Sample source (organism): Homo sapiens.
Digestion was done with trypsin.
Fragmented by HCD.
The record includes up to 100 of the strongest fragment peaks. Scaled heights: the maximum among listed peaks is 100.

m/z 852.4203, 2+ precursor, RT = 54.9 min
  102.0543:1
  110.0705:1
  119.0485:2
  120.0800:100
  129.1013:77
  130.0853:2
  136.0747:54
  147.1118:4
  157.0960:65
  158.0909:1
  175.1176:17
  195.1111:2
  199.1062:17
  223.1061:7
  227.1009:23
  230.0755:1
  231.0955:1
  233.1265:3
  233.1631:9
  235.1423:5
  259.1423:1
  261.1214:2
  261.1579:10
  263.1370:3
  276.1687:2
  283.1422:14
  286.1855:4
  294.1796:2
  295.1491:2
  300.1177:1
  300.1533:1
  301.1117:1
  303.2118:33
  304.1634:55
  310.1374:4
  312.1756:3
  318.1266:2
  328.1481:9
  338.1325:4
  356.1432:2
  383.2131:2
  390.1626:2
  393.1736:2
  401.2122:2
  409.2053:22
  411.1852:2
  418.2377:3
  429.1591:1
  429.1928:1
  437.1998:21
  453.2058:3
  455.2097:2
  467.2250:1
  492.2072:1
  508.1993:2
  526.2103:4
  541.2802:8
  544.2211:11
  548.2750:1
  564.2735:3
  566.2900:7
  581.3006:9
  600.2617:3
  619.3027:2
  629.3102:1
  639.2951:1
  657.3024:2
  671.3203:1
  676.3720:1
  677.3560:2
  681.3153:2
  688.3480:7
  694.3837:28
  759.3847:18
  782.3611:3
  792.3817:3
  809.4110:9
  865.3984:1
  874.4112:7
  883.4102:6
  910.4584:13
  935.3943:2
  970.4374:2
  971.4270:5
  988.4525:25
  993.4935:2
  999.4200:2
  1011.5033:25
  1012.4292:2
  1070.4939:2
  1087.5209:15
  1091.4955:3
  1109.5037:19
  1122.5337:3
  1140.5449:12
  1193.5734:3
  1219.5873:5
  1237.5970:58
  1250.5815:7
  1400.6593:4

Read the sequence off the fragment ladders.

The precursor at m/z 852.4203 with charge 2+ has a neutral mass of 1702.826 Da.

We read the y series from the C-terminus, starting from water plus a proton (19.018):
y1 147.1118: +128.0940 = K
y2 303.2118: +156.1000 = R
y3 418.2377: +115.0259 = D
y4 581.3006: +163.0629 = Y
y5 694.3837: +113.0831 = L/I
y6 809.4110: +115.0273 = D
y7 910.4584: +101.0474 = T
y8 1011.5033: +101.0449 = T
y9 1140.5449: +129.0416 = E
y10 1237.5970: +97.0521 = P
y11 1400.6593: +163.0623 = Y
From the end of the y ladder to the whole peptide (MH+): 303.17 = a gap (could be F + R, in either order)

b series, N-terminal residue first, counted from a proton (1.007):
b? 157.0960: +156.0887 = a gap (could be R, or G + V, in either order)
b? 304.1634: +147.0674 = F
b? 467.2250: +163.0616 = Y
b? 564.2735: +97.0485 = P

These singly charged ions give only part of the sequence: <156.0887>FYPETTDLYDRK. Any L could be I.

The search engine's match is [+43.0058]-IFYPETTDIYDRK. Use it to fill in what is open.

156.0887 Da is [+43.0058]-I, whose residues add up to 156.090.
Total: 1702.820 Da calculated, 1702.826 Da from the precursor.

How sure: 0.99
Peak assignments: y1 147.1118, y2 303.2118, y3 418.2377, y4 581.3006, y5 694.3837, y6 809.4110, y7 910.4584, y8 1011.5033, y9 1140.5449, y10 1237.5970, y10^2+ 619.3027, y11 1400.6593, b1 157.0960, b2 304.1634, b3 467.2250, b4 564.2735, y1-NH3 130.0853, y2-NH3 286.1855, y3-NH3 401.2122, y5-H2O 676.3720, y5-NH3 677.3560, y6-NH3 792.3817, y8-H2O 993.4935, y9-H2O 1122.5337, y10-H2O 1219.5873, a1 129.1013, a2 276.1687, internal-PE-CO 199.1062, internal-PE 227.1009, internal-ET 231.0955, internal-YP-CO 233.1265, internal-YP 261.1214, internal-TTD-H2O 300.1177, internal-PET-H2O 310.1374, internal-TTD 318.1266, internal-PET 328.1481, internal-YPE 390.1626, internal-PETT 429.1928, internal-PETTD 544.2211, internal-IYDR 548.2750, internal-PETTDI 657.3024, imm(E) 102.0543, imm(F) 120.0800, imm(Y) 136.0747